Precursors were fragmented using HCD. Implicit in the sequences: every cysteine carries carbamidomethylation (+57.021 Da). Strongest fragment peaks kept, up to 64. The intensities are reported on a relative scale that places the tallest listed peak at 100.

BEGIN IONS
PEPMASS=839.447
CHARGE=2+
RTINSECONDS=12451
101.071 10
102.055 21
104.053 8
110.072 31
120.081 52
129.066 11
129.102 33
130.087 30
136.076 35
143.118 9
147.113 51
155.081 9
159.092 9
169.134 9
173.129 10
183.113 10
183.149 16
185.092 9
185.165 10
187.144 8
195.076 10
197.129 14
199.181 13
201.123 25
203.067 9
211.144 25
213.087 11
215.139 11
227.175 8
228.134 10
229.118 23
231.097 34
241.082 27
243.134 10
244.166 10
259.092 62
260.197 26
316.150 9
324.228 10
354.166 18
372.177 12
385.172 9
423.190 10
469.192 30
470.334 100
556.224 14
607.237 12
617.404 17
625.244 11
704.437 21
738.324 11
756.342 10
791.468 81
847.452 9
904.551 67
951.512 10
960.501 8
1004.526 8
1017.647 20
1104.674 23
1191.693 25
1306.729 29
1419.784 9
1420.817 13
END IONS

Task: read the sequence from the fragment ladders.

The precursor at m/z 839.447, charge 2+, has a neutral mass of 1676.879 Da.

With water plus a proton (19.018) as the starting point, the y ladder from the C-terminus reads:
y1 147.113: +128.095 = K
y2 260.197: +113.084 = L/I
y4 470.334: +210.137 = tentatively L/I + P, order unknown
y5 617.404: +147.070 = F
y6 704.437: +87.033 = S
y7 791.468: +87.031 = S
y8 904.551: +113.083 = L/I
y9 1017.647: +113.096 = L/I
y10 1104.674: +87.027 = S
y11 1191.693: +87.019 = S
y12 1306.729: +115.036 = D
From: last y ion; to: whole peptide (MH+); difference: 371.16 = a gap of unknown composition

b ions, from the N-terminus, starting at a proton (1.007):
b2 259.092: +258.085 = maybe E + E
b3 372.177: +113.085 = L/I

From these steps alone: [gap 258.085]LDSSLLSSF[gap 210.137]LK. Each L may be isoleucine.

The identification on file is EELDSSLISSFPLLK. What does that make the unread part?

The gap of 258.085 is EE, calculated 258.085.
The gap of 210.137 is PL, calculated 210.137.
Its calculated mass is 1676.887 Da, and the precursor gives 1676.879.

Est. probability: 90%
Annotation: y(1) (147.113), y(2) (260.197), y(4) (470.334), y(5) (617.404), y(6) (704.437), y(7) (791.468), y(8) (904.551), y(9) (1017.647), y(10) (1104.674), y(11) (1191.693), y(12) (1306.729), b(2) (259.092), b(3) (372.177), y(1)-H2O (129.102), y(1)-NH3 (130.087), b(2)-H2O (241.082), b(3)-H2O (354.166), b(4)-H2O (469.192), b(5)-H2O (556.224), b(7)-H2O (756.342), a(1) (102.055), a(2) (231.097), int. SL-CO (173.129), int. SL-H2O (183.113), int. PL-CO (183.149), int. LI-CO (199.181), int. SL (201.123), int. DS (203.067), int. PL (211.144), int. EL-CO (215.139), int. LI (227.175), int. LD (229.118), int. EL (243.134), int. LDS (316.150), int. PLL (324.228), F immonium (120.081)